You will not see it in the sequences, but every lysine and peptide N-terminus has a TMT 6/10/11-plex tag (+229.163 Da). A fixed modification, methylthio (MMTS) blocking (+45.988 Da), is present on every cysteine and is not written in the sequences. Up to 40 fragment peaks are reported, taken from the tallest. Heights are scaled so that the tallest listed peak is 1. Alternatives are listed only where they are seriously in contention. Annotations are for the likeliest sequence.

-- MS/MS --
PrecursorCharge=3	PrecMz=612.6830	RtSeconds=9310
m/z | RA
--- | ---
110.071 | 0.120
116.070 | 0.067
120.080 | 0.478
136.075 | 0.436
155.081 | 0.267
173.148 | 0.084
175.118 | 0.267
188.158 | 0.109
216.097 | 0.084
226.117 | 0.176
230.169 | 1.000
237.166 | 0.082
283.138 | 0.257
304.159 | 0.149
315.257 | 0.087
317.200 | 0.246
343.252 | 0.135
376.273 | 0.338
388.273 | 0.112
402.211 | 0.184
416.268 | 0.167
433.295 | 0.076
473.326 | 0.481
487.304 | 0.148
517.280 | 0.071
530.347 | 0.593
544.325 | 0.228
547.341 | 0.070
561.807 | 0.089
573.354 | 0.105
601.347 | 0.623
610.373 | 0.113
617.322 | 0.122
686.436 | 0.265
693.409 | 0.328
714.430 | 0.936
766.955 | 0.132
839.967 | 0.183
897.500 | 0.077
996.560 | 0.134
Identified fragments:
- 376.27: y1 +K
- 473.33: y2 +P
- 237.17: y2²⁺
- 530.35: y3 +G
- 693.41: y4 +Y
- 897.50: y6 +GF
- 561.81: y9²⁺ +PGA
- 317.20: b1 +S
- 416.27: b2 +V
- 487.30: b3 +A
- 544.33: b4 +G
- 601.35: b5 +G
- 714.43: b6 +L
- 996.56: b10
- 388.27: a2
- 573.35: a5
- 686.44: a6
- 155.08: PG internal
- 226.12: PGA internal
- 283.14: PGAG internal
- 120.08: immonium F
- 136.08: immonium Y
- 230.17: intact tag
Candidate peptides:
  SVAGGLPGAGFYGPK [0.50]
  SVAGGIPGAGFYGPK [0.50]
Observed mass: 1835.027 Da

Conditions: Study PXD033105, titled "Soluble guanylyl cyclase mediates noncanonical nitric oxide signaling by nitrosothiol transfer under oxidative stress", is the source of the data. Species in the dataset: Mus musculus and Rattus norvegicus. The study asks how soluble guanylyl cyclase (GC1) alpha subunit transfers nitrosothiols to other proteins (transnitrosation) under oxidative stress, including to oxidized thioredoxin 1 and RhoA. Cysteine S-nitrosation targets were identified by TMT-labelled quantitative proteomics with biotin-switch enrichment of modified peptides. Protease used: trypsin. Recorded on Q Exactive HF.